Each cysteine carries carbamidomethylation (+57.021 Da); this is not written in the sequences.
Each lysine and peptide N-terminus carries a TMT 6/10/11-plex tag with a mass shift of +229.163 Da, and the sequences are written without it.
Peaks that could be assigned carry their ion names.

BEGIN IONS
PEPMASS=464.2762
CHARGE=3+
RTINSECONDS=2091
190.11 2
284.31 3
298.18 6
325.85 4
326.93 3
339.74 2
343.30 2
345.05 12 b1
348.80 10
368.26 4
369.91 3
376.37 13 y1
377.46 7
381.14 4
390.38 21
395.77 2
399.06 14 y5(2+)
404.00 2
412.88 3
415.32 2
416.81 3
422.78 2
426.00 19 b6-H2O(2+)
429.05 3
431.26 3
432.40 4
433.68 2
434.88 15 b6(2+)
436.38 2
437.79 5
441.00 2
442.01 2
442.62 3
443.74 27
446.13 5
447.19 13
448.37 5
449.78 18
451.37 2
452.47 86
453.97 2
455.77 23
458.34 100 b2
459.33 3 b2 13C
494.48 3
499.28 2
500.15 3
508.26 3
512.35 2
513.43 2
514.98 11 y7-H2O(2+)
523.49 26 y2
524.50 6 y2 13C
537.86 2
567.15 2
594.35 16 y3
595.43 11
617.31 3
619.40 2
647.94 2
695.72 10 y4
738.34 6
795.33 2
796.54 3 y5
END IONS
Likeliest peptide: DLHTTAFK (99%)
Explained intensity: 43%; From protein: General transcription factor 3C polypeptide 1 (GTF3C1, Q12789); Residues: 196-203; Precursor neutral mass: 1389.807 Da; Residues the ladder does not order: none

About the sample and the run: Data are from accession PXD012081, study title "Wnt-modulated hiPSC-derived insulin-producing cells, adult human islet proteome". Derived from Homo sapiens. Experimental condition: run type: fraction series; material: hiPSC-derived pancreatic endocrine cells and adult pancreatic islets (mixed in TMT pool); extract: basic pH reversed-phase peptide fraction. Cleavage enzyme: trypsin. Spectra from Orbitrap Fusion, fragmentation method CID. Low-resolution MS/MS; allow 0.5 m/z on fragment masses.